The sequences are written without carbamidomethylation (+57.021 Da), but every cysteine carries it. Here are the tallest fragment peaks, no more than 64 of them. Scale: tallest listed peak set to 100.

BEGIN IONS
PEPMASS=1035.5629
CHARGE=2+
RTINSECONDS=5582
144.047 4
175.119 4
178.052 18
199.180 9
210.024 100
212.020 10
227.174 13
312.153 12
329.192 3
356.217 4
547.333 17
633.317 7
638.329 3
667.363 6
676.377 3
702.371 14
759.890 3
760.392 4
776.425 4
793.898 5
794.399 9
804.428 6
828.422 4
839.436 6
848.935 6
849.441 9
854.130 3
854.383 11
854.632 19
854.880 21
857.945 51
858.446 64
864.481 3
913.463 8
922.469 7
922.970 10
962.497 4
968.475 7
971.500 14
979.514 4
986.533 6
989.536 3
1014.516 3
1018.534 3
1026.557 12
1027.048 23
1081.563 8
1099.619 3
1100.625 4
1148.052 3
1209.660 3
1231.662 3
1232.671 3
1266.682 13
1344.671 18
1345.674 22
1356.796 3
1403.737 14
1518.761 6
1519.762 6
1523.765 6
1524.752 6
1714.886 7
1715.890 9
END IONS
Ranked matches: {"LLEPVDHGKIEYEPFRK": "90%"}
Molecular formula: C96H148N24O27
Monoisotopic mass: 2069.0946 Da
Error: +8.0 ppm
Bond coverage: 12 of 16
Neutral mass: 2069.111 Da
Order not fixed by the main ion series: P4-V5, P14-R16
Matched peaks: y4 (547.333), y5 (676.377), y6 (839.436), y7 (968.475), y8 (1081.563), y9 (1209.660), y10 (1266.682), y11 (1403.737), y11++ (702.371), y12 (1518.761), y12++ (759.890), y14 (1714.886), y14++ (857.945), y15++ (922.469), b2 (227.174), b3 (356.217), b6 (667.363), b7 (804.428), b9 (989.536), b11 (1231.662), b13 (1523.765), b16++ (962.497), y14-H2O++ (848.935), y14-NH3++ (849.441), y15-H2O++ (913.463), a2 (199.180), a7 (776.425), p-H2O++ (1026.557), p-NH3++ (1027.048), internal-PVD (312.153), y12++ iso1 (760.392), y14++ iso1 (858.446), y15++ iso1 (922.970), b11 iso1 (1232.671), y12 iso1 (1519.762), y14 iso1 (1715.890)

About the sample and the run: The study covers Homo sapiens and Mus musculus. The sample was digested using trypsin. The measurements were made on Q Exactive.